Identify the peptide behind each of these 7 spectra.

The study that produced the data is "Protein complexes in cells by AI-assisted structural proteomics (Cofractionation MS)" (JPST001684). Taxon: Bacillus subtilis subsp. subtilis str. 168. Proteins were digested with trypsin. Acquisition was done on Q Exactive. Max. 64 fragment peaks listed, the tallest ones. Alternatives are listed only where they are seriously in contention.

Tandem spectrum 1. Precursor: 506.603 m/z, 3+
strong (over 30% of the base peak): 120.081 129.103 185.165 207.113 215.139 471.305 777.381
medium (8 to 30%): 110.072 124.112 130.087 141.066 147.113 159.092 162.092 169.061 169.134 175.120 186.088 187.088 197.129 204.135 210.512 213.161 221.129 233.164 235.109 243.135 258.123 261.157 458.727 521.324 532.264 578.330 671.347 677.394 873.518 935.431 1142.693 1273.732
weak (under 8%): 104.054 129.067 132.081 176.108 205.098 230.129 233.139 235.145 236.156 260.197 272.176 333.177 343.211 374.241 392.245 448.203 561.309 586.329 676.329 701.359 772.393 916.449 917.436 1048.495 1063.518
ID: EIVIFGSADDPARK, probability 99%
Fragment ions:
Imm-F	120.081
y1-H2O	129.103
y1-NH3	130.087
y1	147.113
a2	215.139
y4^2	236.156
b2	243.135
y9^2	458.727
y4	471.305
y10^2	532.264
y5	586.329
y6	701.359
y7	772.393
y9	916.449
y10	1063.518

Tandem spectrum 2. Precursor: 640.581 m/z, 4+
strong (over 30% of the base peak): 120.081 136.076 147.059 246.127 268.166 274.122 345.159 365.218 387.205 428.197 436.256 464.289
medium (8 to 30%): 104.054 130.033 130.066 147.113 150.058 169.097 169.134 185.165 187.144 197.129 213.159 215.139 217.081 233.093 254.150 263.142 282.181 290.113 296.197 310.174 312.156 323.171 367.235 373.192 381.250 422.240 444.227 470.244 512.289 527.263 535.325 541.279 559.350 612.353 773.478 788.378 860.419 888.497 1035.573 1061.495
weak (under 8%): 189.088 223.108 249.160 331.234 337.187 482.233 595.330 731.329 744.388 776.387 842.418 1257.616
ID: YSPDSIIVVLTNPVDAMTYAVYK, probability 90%
Fragment ions:
Imm-M	104.054
Imm-Y	136.076
y1	147.113
a2	223.108
b2-H2O	233.093
y2	310.174
y6	744.388
b7	776.387
y9	1061.495
y11	1257.616

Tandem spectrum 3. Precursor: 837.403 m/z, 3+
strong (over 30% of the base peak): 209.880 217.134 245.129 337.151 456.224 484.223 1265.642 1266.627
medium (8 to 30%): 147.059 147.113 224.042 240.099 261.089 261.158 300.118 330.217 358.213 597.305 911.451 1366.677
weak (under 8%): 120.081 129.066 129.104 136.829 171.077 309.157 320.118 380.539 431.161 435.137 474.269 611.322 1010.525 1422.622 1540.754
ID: [-17.0265]-QQPFLLMEC[+71.0371]TPSAVNWHNVNK, probability 90%
Fragment ions:
Imm-F	120.081
y1-H2O	129.104
y1	147.113
int. PF-CO	217.134
b2	240.099
int. PF	245.129
int. ME	261.089
y2	261.158
a3	309.157
b3-NH3	320.118
b3	337.151
int. PFL	358.213
int. MEC[+71.0371]	435.137
y7^2	456.224
y4	474.269
b4	484.223
b5	597.305
y5	611.322
y7	911.451
y8	1010.525
y11	1265.642
y12	1366.677
y13	1540.754

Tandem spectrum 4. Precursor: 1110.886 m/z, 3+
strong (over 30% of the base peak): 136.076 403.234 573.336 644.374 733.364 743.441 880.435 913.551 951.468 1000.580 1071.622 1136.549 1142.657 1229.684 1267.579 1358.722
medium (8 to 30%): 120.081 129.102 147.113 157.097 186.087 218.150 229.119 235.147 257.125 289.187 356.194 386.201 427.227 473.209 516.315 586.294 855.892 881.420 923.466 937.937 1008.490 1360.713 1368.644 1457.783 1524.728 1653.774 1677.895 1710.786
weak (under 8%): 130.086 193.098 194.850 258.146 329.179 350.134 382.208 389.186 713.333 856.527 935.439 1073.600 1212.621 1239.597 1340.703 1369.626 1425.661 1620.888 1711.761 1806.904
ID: NRSDLFFAGQMTGVEGYVESAASGLVAGINAAK, probability 99%
Fragment ions:
Imm-F	120.081
y1-H2O	129.102
y1-NH3	130.086
Imm-Y	136.076
y1	147.113
int. GV	157.097
int. GQ	186.087
y2	218.150
int. DL	229.119
int. AGQ	257.125
int. TGV	258.146
y3	289.187
int. EGY	350.134
int. AGIN	356.194
y4-NH3	386.201
int. MTGV	389.186
y4	403.234
b4	473.209
y5	516.315
y6	573.336
b5	586.294
y7	644.374
b13^2	713.333
b6	733.364
y8	743.441
b16^2	855.892
y9	856.527
b7	880.435
y10	913.551
b8	951.468
y11	1000.580
b9	1008.490
y12	1071.622
b10	1136.549
y13	1142.657
y14	1229.684
a11	1239.597
b11	1267.579
y15	1358.722
b12	1368.644
b13	1425.661
y16	1457.783
b14	1524.728
b15	1653.774
y18	1677.895
b16	1710.786

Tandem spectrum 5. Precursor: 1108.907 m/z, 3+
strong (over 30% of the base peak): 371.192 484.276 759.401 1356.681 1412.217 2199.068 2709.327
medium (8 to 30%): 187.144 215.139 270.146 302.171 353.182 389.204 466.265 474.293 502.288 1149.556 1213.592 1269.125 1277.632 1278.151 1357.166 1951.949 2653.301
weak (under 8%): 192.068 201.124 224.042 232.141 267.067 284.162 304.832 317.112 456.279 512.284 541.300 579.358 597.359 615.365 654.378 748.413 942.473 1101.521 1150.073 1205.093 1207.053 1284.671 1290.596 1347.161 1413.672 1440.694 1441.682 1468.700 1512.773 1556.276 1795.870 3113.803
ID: TLSSIIGVQQVPEEETHRYGIIDPLTSEGR, probability 90%
Fragment ions:
a2	187.144
int. LS	201.124
b2	215.139
y2	232.141
b3-H2O	284.162
b3	302.171
b4-H2O	371.192
b4	389.204
a5	474.293
b5-H2O	484.276
b5	502.288
b6-H2O	597.359
b6	615.365
b7-H2O	654.378
y7	759.401
y21-NH3^2	1205.093
y21^2	1213.592
y22-NH3^2	1269.125
y22^2	1277.632
y24-NH3^2	1347.161
y25^2	1412.217
y19	2199.068
y23	2653.301

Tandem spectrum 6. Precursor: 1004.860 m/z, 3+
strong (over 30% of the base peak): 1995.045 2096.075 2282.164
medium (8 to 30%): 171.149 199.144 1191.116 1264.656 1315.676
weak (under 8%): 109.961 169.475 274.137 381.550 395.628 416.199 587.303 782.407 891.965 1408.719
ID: VVANTFVWTGGVQGNPLVGESGLEVNRGR, probability 90%
Fragment ions:
a2	171.149
b2	199.144
y11^2	587.303
y23^2	1191.116
y24^2	1264.656
y20	1995.045
y21	2096.075
y22	2282.164

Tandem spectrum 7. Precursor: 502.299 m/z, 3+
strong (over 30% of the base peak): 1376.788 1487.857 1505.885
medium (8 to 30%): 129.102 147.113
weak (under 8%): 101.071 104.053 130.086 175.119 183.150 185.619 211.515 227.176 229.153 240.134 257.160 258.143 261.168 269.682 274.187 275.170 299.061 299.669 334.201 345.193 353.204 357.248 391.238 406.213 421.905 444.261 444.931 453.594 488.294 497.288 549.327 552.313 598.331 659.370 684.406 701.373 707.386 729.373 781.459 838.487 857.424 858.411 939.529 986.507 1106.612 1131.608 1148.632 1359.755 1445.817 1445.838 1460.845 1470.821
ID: RGRPVTGPGNRPLK, probability 90%
Fragment ions:
y1-H2O	129.102
y1-NH3	130.086
y1	147.113
b3^2	185.619
b5-NH3^2	275.170
b6^2	334.201
b3-NH3	353.204
y3	357.248
y7^2	391.238
b5-NH3	549.327
y6	684.406
b7-NH3	707.386
y7	781.459
y8	838.487
y9	939.529
b11-NH3	1131.608
b11	1148.632